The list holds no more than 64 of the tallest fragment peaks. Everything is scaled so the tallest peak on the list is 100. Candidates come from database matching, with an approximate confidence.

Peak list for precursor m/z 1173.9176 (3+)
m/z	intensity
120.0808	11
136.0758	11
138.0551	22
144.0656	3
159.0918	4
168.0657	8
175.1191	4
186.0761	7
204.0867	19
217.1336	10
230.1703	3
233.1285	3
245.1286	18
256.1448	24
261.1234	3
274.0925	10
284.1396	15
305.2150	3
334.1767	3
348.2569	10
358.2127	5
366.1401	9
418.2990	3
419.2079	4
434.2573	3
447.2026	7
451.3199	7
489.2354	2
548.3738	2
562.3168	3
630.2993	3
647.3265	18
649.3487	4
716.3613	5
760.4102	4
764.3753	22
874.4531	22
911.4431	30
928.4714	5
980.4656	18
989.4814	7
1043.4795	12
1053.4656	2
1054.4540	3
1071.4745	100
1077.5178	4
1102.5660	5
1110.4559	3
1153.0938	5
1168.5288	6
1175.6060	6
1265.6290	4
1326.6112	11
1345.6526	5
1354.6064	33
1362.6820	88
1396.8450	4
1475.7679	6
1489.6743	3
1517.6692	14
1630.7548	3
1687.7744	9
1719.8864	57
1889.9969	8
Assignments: 120.0808 [imm(F)]; 136.0758 [imm(Y)]; 159.0918 [imm(W)]; 175.1191 [y1+]; 217.1336 [internal PF-CO]; 233.1285 [internal PY-CO]; 245.1286 [internal PF]; 256.1448 [internal PW-CO]; 261.1234 [internal PY]; 284.1396 [internal PW]; 305.2150 [whole tag]; 334.1767 [internal YIG]; 358.2127 [internal LPF]; 419.2079 [y3-NH3+]; 434.2573 [b1+]; 447.2026 [internal PWY]; 489.2354 [internal PYLD]; 562.3168 [b2+]; 630.2993 [y5-NH3+]; 647.3265 [y5+]; 649.3487 [b3+]; 716.3613 [internal PYLDNL]; 760.4102 [y6+]; 764.3753 [b4+]; 874.4531 [y7+]; 911.4431 [b5+]; 989.4814 [y8+]; 1043.4795 [a6+]; 1053.4656 [b6-H2O+]; 1054.4540 [b6-NH3+]; 1071.4745 [b6+]; 1102.5660 [y9+]; 1168.5288 [b7+]; 1265.6290 [y10+]; 1326.6112 [a8+]; 1345.6526 [y11-NH3+]; 1354.6064 [b8+]; 1362.6820 [y11+]; 1475.7679 [y12+]; 1489.6743 [a9+]; 1517.6692 [b9+]; 1630.7548 [b10+]; 1687.7744 [b11+]; 1719.8864 [y14+]; 1889.9969 [y16+]
Putative peptide: (tmtpro)-EQSDFC(cam)PWYIGLPFIPYLDNLPNFNR
How sure: 0.99
Modifications: a TMTpro tag on the N-terminus and carbamidomethylation on C6
Precursor mass error: +0.4 ppm
Share of listed intensity explained: 81%
Bonds covered: 21 of 25
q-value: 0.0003
Protein: G1 to S phase transition 1 (Gspt1, M0RC00)
Position in protein: 408-433
Species: Rattus norvegicus
Observed mass: 3518.731 Da

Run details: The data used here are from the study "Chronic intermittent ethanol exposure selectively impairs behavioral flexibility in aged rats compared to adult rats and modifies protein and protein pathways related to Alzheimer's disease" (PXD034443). Sample from Rattus norvegicus. The sample: material: hippocampus; time: aged (70 weeks old at start); tmt mix: ethanol gavage and water gavage rats; fraction: 15. Protein cleavage by trypsin. Spectrometer: Q Exactive HF.